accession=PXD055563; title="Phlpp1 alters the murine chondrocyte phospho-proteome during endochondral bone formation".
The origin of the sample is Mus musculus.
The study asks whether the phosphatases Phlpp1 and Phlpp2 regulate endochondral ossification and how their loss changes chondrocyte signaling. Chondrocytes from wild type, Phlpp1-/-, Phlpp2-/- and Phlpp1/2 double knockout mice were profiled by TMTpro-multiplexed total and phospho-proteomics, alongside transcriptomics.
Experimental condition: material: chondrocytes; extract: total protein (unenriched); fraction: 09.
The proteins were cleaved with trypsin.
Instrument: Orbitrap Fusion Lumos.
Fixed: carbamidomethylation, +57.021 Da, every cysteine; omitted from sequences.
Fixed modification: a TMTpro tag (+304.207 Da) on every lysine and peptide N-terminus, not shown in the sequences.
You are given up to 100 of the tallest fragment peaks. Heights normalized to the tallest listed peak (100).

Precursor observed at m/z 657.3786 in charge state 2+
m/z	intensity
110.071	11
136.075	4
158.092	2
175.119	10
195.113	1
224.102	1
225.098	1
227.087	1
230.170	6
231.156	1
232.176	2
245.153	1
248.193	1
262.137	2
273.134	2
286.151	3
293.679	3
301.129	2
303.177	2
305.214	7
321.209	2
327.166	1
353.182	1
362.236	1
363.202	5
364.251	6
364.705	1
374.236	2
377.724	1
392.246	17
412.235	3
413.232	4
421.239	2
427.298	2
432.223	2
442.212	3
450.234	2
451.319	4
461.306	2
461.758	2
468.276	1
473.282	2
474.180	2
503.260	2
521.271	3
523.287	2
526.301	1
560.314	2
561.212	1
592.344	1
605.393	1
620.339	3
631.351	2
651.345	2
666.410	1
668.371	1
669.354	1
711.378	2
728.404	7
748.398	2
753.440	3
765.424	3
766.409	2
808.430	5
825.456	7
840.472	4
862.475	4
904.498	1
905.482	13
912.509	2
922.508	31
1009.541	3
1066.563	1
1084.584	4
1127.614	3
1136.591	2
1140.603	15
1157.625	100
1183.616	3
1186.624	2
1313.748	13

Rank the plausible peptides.
#1 SPPPASAVQR, probability 0.99

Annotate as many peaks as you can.
y1 at 175.119; y2 at 303.177; y4 at 473.282; y5 at 560.314; y6 at 631.351; y7 at 728.404; y7(2+) at 364.705; y8 at 825.456; y8(2+) at 413.232; y9 at 922.508; y9(2+) at 461.758; b1 at 392.246; b7 at 912.509; y1-NH3 at 158.092; y2-NH3 at 286.151; y7-NH3 at 711.378; y8-NH3 at 808.430; y9-H2O at 904.498; y9-NH3 at 905.482; a1 at 364.251; a2 at 461.306; p at 1313.748; internal-PASA at 327.166; internal-PPAS at 353.182; internal-PPPA at 363.202; internal-PPPAS at 450.234; internal-PPPASA at 521.271; internal-PPASAV at 523.287; tag ion at 305.214

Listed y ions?
y1, y2, y4, y5, y6, y7, y8 and y9.

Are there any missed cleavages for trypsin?
Zero.